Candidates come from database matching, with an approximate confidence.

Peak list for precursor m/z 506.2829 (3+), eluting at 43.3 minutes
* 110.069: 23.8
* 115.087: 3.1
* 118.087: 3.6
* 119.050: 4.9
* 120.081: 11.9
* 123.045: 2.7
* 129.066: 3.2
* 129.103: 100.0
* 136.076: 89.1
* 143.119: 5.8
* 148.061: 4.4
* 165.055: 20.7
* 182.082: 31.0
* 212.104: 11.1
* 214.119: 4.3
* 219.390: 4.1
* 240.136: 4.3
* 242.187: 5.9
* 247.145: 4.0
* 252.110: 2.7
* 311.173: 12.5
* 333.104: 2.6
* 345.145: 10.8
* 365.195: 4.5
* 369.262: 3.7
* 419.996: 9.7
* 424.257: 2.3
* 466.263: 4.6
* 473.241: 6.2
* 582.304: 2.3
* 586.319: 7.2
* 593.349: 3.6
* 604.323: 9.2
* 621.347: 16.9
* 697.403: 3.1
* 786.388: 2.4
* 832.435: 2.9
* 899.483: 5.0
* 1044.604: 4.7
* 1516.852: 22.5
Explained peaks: 110.069 immonium H, 136.076 immonium Y, 182.082 y1, 212.104 internal-PN, 214.119 internal-NV, 240.136 b2-NH3, 242.187 internal-IK, 252.110 internal-NH, 311.173 b5(2+), 345.145 y2, 365.195 internal-LNH, 424.257 internal-PNVI, 466.263 b8(2+), 473.241 y3, 586.319 y4, 593.349 a5, 604.323 b5-NH3, 621.347 b5, 832.435 b7, 1044.604 b9
Rank 1: KQLNHPNVIKYY 99%
Modifications: none; Chemical formula: C71H109N19O18; Monoisotopic mass: 1515.8198 Da; Share of listed intensity explained: 54%; From protein: Serine/threonine-protein kinase Nek7 (NEK7, Q8TDX7); Observed mass: 1515.827 Da; Order not fixed by the main ion series: K1-H5, P6-N7

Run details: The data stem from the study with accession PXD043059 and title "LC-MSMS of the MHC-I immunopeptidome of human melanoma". The sample under study is from Homo sapiens. No protease was added before measurement. Spectra from orbitrap.